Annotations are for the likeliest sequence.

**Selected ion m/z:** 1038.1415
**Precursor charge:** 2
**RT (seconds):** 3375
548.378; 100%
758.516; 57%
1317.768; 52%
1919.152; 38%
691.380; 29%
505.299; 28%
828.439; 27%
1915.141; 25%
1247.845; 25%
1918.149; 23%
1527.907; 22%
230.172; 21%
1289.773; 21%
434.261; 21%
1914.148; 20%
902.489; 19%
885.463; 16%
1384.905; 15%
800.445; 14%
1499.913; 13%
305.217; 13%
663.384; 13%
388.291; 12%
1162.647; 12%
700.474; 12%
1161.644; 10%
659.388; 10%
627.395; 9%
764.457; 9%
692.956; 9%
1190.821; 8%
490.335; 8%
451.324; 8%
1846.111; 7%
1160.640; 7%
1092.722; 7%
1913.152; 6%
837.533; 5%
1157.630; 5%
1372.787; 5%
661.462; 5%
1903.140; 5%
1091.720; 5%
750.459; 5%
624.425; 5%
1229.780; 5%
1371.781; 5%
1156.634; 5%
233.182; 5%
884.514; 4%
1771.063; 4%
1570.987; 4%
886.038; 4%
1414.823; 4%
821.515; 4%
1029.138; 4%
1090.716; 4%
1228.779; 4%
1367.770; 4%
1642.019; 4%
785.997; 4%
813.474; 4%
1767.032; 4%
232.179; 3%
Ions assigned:
305.217 → tag ion
434.261 → b1
451.324 → y1
490.335 → int GK[TMTpro]
505.299 → b2
548.378 → y2
624.425 → y6++
627.395 → int HGK[TMTpro]
659.388 → b6++
661.462 → y3
663.384 → a3
691.380 → b3
692.956 → y7++
700.474 → int GK[TMTpro]PL
758.516 → y4
764.457 → b8++
785.997 → y8++
800.445 → a4
813.474 → int WHGK[TMTpro]
821.515 → y9++
828.439 → b4
885.463 → b5
1029.138 → parent-H2O++
1190.821 → y5
1247.845 → y6
1289.773 → a6
1317.768 → b6
1384.905 → y7
1414.823 → b7
1499.913 → a8
1527.907 → b8
1570.987 → y8
1642.019 → y9
Top hit: [TMTpro]-EAWHGK[TMTpro]PLPK[TMTpro]
P(correct): 99%
Next best: none
Molecular formula: C79[13C]21H158N18[15N]6O22
Precursor error: +8.4 ppm
Matched intensity: 67%
Taxon: Mus musculus

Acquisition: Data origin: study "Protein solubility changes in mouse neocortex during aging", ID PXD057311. The sample is from Mus musculus. Conditions of this sample: run type: fraction series; material: neocortex; fraction: basic pH fraction 20. Proteins were digested with trypsin. The instrument in this experiment was Orbitrap Exploris 480; ions were fragmented by HCD.